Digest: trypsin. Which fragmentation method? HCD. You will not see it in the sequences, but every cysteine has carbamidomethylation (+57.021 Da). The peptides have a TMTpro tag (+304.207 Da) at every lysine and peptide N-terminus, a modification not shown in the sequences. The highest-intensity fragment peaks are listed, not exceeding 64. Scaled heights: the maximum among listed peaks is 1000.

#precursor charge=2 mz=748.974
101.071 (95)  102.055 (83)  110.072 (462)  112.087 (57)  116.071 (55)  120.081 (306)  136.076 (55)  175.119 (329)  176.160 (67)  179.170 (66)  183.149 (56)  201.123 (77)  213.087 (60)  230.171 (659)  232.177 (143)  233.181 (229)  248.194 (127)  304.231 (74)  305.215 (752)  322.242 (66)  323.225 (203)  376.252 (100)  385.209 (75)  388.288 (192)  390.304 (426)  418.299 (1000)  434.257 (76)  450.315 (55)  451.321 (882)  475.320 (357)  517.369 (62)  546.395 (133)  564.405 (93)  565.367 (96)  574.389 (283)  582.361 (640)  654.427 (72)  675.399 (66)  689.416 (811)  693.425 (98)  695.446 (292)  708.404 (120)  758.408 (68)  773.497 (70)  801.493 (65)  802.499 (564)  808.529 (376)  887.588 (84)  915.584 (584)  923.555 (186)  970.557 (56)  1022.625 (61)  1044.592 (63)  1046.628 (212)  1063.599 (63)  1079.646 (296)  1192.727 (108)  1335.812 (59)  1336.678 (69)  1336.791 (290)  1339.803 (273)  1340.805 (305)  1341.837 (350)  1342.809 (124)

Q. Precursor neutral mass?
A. 1495.933 Da, found by subtracting 1.00728 from the m/z and multiplying the difference by 2.

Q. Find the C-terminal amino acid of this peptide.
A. K, lysine.

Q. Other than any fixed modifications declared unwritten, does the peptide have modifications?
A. No reportable modification.

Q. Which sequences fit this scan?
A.
- IGVDLIMK | 0.99

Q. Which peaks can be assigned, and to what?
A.
mz,ion
418.30,b1
451.32,y1
689.42,b4
305.22,tag ion
582.36,y2
915.58,b6
802.50,b5
390.30,a1
808.53,y4
475.32,b2
1079.65,y7
695.45,y3
574.39,b3
1046.63,b7
923.56,y5
546.40,a3
887.59,a6
385.21,internal GVDL
1022.63,y6

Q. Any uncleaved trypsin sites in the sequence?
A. Count: 0.

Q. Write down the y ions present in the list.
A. y1, y2, y3, y4, y5, y6 and y7.

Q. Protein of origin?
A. Eukaryotic translation initiation factor 3 subunit F (EIF3F, O00303, Homo sapiens), residues 247 to 254.